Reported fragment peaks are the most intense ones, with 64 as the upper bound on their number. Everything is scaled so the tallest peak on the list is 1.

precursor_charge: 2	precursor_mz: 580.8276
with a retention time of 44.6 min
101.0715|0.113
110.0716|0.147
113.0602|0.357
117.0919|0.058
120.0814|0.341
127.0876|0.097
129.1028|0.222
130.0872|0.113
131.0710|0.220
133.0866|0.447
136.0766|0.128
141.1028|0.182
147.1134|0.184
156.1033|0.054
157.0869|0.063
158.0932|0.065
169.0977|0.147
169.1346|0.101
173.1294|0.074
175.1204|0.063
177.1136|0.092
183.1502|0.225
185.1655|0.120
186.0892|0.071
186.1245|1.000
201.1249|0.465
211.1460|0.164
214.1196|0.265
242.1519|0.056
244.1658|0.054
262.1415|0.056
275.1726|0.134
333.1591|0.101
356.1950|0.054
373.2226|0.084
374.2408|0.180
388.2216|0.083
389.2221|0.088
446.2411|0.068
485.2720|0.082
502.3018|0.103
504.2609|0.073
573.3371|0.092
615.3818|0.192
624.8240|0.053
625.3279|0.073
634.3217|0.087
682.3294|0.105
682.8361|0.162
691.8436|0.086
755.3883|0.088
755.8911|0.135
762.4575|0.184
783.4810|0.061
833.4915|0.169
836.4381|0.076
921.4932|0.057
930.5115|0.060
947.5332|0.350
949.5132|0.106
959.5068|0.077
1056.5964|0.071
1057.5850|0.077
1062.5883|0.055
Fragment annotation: 147.1134 [y1] | 275.1726 [y3] | 374.2408 [y4] | 502.3018 [y5] | 615.3818 [y6] | 762.4575 [y7] | 833.4915 [y8] | 947.5332 [y9] | 214.1196 [b2] | 129.1028 [y1-H2O] | 130.0872 [y1-NH3] | 201.1249 [y2-NH3] | 485.2720 [y5-NH3] | 930.5115 [y9-NH3] | 186.1245 [a2] | 158.0932 [NA-CO internal] | 186.0892 [NA internal] | 242.1519 [LQ internal] | 333.1591 [NAF internal] | 356.1950 [QVGA internal] | 389.2221 [FLQ internal] | 446.2411 [NAFL internal] | 101.0715 [immonium Q] | 120.0814 [immonium F]
Best hit: NVNAFLQVGAK - 99%
Modifications: none | Monoisotopic mass: 1159.6350 Da | Cleavages seen: 8 of 10 | Protein match: Non-selective voltage-gated ion channel 1 (POR1, P04840) | Residues: 195-205 | Organism: Saccharomyces cerevisiae | Stretches of unproven order: N1-V2, G9-A10

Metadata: Origin (species): Saccharomyces cerevisiae. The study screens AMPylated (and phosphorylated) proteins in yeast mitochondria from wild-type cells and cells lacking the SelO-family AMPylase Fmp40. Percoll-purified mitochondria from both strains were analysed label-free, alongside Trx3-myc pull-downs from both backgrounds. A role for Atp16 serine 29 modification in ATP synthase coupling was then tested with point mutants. Experimental condition: material: mitochondria; genotype: fmp40 deletion; method: Orbitrap Exploris 480, DDA positive mode. For digestion, trypsin was used. Fragmentation method: HCD.